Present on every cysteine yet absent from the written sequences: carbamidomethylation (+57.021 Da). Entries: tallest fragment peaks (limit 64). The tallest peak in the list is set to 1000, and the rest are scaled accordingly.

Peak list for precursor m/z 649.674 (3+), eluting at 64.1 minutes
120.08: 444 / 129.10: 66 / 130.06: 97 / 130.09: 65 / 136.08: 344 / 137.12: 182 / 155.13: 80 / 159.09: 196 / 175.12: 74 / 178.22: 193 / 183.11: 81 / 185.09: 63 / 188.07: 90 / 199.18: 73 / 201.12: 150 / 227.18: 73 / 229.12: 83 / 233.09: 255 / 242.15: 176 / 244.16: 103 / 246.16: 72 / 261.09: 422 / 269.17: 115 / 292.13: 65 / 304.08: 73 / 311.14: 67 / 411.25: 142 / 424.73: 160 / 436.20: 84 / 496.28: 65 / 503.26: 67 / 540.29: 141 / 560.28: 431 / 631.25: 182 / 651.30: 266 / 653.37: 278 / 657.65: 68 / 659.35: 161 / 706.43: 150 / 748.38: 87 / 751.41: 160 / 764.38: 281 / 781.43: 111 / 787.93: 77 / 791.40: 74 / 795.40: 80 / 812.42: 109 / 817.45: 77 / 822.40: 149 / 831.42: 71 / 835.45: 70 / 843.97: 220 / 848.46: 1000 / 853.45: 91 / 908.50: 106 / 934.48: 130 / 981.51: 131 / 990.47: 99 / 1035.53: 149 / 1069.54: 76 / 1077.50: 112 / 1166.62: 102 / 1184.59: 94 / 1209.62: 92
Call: MEIDLK[Label:13C(6)15N(2)]DLEAQIEAANK[Label:13C(6)15N(2)] - near certain
Calculated monoisotopic mass: 1946.0001 Da; Matched intensity: 26%; Bonds covered: 10 of 16; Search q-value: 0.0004; Source protein: Myosin-10 (MYH10, P35580); Protein positions: 1622-1638; Species: Homo sapiens; Neutral mass: 1946.000 Da
Fragment ions:
ion	m/z
y1-H2O	137.12
y1	155.13
a2	233.09
b2	261.09
y2	269.17
y4	411.25
y5	540.29
y6	653.37
y7	781.43
b14-H2O^2+	795.40
b15-NH3^2+	831.42
y8-NH3	835.45
y15^2+	843.97
y16^2+	908.50
y9	981.51
y11	1209.62

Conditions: This sample is of Homo sapiens origin. The sample: strain: PC-3; material: cells; extract: streptavidin pull-down of APEX-biotinylated proteins; silac mix: light empty-vector APEX control and heavy APEX-G3BP1. Proteolysis was carried out with trypsin. Tandem mass spectra were obtained on Orbitrap Fusion Lumos by means of HCD fragmentation.